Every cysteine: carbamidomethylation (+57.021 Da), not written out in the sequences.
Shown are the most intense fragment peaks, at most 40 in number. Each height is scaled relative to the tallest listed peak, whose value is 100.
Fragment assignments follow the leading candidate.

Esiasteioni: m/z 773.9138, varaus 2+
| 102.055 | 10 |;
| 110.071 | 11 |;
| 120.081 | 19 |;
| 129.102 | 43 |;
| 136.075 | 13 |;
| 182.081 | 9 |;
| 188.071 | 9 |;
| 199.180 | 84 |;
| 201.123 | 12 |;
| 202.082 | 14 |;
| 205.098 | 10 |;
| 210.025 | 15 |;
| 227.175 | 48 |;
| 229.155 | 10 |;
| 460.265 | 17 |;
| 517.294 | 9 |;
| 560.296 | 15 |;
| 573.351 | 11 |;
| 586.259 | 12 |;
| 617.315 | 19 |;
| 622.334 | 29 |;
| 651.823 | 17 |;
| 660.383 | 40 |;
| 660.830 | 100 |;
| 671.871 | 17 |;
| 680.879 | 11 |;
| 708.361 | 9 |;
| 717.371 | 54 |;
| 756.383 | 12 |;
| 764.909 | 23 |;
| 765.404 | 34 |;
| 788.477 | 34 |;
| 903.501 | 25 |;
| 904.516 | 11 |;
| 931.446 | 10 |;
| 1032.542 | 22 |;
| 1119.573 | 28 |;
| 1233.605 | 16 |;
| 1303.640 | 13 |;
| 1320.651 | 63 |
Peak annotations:
| m/z | ion |
|---|---|
| 660.830 | y11 2+ |
| 199.180 | a2 |
| 1320.651 | y11 |
| 717.371 | y12 2+ |
| 227.175 | b2 |
| 660.383 | y5 |
| 765.404 | p-NH3 2+ |
| 788.477 | y6 |
| 622.334 | b11 2+ |
| 1119.573 | y9 |
| 903.501 | y7 |
| 764.909 | p-H2O 2+ |
| 1032.542 | y8 |
| 617.315 | y10 2+ |
| 651.823 | y11-H2O 2+ |
| 460.265 | y3 |
| 671.871 | b12 2+ |
| 1233.605 | y10 |
| 560.296 | y9 2+ |
| 202.082 | int(SN) |
| 1303.640 | y11-NH3 |
| 201.123 | int(LS) |
| 573.351 | y4 |
| 102.055 | immonium E |
| 205.098 | y1 |
| 708.361 | y12-H2O 2+ |
ID: ILSNSEDKSIRVW
Chance of being right: 99%
Modifications: none
Precursor mass error: -1.3 ppm
Bonds covered: 12 of 12
Observed mass: 1545.813 Da
Order not shown by the fragments: none

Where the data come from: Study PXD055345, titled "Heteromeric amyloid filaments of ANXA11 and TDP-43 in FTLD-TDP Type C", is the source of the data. Sample organism: Homo sapiens. Experimental condition: material: prefrontal cortex, sarkosyl-insoluble filament extract; clinical group: FTLD-TDP type C; extract: sarkosyl-insoluble, chymotrypsin digest; fraction: 1. Protease used: chymotrypsin. Tandem mass spectra were obtained on Q Exactive Plus by means of HCD fragmentation.